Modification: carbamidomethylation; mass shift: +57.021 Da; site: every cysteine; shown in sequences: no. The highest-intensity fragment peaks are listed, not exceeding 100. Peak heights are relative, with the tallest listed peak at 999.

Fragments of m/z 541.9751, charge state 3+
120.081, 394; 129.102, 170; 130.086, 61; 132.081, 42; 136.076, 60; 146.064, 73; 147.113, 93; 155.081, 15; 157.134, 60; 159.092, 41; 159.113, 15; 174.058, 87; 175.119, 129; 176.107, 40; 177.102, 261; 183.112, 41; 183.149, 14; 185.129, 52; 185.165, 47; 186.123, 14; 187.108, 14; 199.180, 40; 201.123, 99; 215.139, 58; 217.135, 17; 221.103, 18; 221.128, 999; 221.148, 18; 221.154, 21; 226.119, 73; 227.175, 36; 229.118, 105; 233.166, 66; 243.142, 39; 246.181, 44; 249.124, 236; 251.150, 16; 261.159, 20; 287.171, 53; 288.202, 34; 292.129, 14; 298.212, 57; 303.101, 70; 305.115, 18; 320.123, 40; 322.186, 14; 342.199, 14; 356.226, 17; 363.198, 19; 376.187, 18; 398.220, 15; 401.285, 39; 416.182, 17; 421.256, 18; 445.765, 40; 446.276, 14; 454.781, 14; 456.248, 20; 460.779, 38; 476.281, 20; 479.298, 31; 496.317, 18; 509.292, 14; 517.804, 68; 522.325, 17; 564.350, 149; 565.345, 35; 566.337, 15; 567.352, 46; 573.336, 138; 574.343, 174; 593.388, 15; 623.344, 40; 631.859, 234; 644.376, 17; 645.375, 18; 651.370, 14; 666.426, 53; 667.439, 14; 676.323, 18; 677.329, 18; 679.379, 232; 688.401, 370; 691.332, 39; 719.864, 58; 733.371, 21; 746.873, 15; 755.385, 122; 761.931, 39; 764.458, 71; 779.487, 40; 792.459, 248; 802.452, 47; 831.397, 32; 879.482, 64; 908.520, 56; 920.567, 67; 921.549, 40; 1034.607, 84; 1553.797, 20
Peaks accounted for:
175.119,y1
288.202,y2
401.285,y3
564.350,y4
679.379,y5
792.459,y6
920.567,y7
460.779,y7++
1034.607,y8
517.804,y8++
574.343,y9++
631.859,y10++
688.401,y11++
761.931,y12++
249.124,b2
509.292,y8-NH3++
565.345,y9-H2O++
623.344,y10-NH3++
221.128,a2
199.180,II-CO internal
201.123,LD-CO internal
227.175,II internal
229.118,LD internal
233.166,FL-CO internal
261.159,FL internal
342.199,LDL internal
356.226,LNK internal
376.187,FLD internal
456.248,LDLN internal
120.081,immonium F
136.076,immonium Y
Candidate sequences:
1) TFLDLNKLDYIIR (confidence 0.99)
Molecular formula: C76H122N18O21 | Matched intensity: 58% | Bonds covered: 12 of 12 | Source protein: Serine/threonine-protein phosphatase 5 (PSYICH_LOCUS11045, A0A9P0D7Q7) | Protein positions: 403-415 | Protein's organism: Psylliodes chrysocephalus | Measured neutral mass: 1622.903 Da | Order taken from the database: none

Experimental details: Sample source (organism): Psylliodes chrysocephalus. Recorded for this sample: material: whole body, adult females (pool of 4). Cleaved with trypsin. The fragmentation method was HCD, and the measurements were made on Q Exactive.